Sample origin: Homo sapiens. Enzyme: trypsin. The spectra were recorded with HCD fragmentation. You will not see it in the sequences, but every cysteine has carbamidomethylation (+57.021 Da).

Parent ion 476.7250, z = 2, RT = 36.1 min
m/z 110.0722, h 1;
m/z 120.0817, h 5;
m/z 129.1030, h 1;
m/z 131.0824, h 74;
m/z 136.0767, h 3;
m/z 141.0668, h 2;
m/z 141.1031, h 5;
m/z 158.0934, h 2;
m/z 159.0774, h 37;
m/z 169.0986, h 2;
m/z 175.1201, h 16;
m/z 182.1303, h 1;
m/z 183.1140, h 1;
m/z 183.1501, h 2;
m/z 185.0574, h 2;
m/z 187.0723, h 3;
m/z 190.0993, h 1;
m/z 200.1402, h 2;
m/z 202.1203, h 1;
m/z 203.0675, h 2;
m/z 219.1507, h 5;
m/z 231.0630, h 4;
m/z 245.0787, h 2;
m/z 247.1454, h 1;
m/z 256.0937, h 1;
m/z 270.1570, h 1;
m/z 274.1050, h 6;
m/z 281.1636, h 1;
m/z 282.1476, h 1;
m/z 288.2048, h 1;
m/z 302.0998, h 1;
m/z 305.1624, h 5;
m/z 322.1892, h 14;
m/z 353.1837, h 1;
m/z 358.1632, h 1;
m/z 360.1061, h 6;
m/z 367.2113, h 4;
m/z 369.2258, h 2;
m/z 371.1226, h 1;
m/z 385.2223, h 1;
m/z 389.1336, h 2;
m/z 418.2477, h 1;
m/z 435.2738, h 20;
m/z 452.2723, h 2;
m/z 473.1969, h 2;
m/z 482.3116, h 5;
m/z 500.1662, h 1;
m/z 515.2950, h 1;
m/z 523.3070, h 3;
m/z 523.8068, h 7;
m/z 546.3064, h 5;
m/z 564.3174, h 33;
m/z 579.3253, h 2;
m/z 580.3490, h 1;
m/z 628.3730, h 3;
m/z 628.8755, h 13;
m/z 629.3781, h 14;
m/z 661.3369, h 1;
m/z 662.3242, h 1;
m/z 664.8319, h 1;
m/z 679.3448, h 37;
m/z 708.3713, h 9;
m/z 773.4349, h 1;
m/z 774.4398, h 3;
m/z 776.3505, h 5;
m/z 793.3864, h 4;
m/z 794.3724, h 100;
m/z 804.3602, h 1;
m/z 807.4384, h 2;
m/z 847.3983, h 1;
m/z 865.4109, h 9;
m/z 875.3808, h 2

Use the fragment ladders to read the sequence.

At charge 2+, a precursor m/z of 476.7250 gives a neutral mass of 951.435 Da.

In the y series, reading runs from the C-terminus and begins at water plus a proton (19.018):
y1 175.1201: +156.1023 = R
y2 322.1892: +147.0691 = F
y3 435.2738: +113.0846 = L/I
y4 564.3174: +129.0436 = E
y5 679.3448: +115.0274 = D
y6 794.3724: +115.0276 = possibly D
y7 865.4109: +71.0385 = A
Taking the last y ion from MH+ leaves 87.03 = S

Stepping through the b ions from the N-terminus, beginning from a proton (1.007):
b2 159.0774: +158.0701 = a gap consistent with A + S, or G + T
b3 274.1050: +115.0276 = possibly D
b4 389.1336: +115.0286 = D

From these steps alone: SA<115.0276>DELFR. L = Leu or Ile.

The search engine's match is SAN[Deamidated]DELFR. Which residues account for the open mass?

115.0276 Da is N[Deamidated], whose residues add up to 115.027.
Calculated mass 951.430 Da; observed 951.435 Da.

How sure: almost certain, 99%
Fragment matches: 120.0817 [imm(F)], 131.0824 [a2], 141.0668 [b2-H2O], 158.0934 [y1-NH3], 159.0774 [b2], 175.1201 [y1], 187.0723 [internal-AN[Deamidated]], 203.0675 [internal-N[Deamidated]D-CO], 231.0630 [internal-N[Deamidated]D], 245.0787 [internal-DE], 256.0937 [b3-H2O], 274.1050 [b3], 302.0998 [internal-AN[Deamidated]D], 305.1624 [y2-NH3], 322.1892 [y2], 358.1632 [internal-DEL], 360.1061 [internal-N[Deamidated]DE], 371.1226 [b4-H2O], 389.1336 [b4], 418.2477 [y3-NH3], 435.2738 [y3], 500.1662 [b5-H2O], 546.3064 [y4-H2O], 564.3174 [y4], 661.3369 [y5-H2O], 662.3242 [y5-NH3], 679.3448 [y5], 794.3724 [y6], 847.3983 [y7-H2O], 865.4109 [y7]